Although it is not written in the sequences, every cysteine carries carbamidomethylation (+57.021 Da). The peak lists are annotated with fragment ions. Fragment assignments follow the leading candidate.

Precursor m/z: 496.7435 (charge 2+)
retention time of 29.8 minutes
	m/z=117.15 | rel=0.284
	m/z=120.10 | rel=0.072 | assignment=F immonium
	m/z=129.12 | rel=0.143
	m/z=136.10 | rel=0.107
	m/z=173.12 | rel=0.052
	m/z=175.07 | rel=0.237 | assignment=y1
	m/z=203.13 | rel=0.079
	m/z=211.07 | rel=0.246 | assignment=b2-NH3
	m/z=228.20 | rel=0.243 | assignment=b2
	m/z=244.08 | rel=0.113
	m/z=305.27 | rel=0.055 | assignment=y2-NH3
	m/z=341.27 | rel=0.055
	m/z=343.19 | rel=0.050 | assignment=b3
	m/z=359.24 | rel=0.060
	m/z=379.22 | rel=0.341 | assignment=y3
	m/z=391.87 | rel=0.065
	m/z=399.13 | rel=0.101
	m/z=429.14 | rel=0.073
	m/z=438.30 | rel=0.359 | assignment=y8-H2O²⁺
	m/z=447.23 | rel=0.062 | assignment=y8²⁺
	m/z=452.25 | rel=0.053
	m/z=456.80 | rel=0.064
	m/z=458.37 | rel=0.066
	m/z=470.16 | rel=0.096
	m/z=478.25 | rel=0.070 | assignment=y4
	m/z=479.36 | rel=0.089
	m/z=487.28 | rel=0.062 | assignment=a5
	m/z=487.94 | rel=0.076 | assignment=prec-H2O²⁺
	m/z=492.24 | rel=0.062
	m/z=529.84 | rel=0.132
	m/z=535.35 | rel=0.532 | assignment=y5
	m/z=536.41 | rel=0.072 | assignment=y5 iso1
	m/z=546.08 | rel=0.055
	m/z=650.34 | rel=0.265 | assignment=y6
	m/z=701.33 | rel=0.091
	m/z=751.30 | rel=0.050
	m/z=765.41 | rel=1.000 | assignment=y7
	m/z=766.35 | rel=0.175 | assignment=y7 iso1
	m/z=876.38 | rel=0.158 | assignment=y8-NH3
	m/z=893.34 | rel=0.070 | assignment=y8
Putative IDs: {"VQDDGVGFR": 0.99}
Calculated monoisotopic mass: 991.4723 Da
Mass error: +0.1 ppm
Cleavages seen: 7 of 8
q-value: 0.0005
Measured neutral mass: 991.472 Da
Order not fixed by the main ion series: G7-F8

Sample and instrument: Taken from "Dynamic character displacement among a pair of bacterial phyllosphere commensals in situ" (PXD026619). The study covers Rhizobium sp. Leaf68 and Sphingomonas sp. Leaf257. Proteolysis: trypsin. Mass spectrometer: Orbitrap Fusion. Fragmentation method: HCD. Fragment tolerance: 0.5 m/z.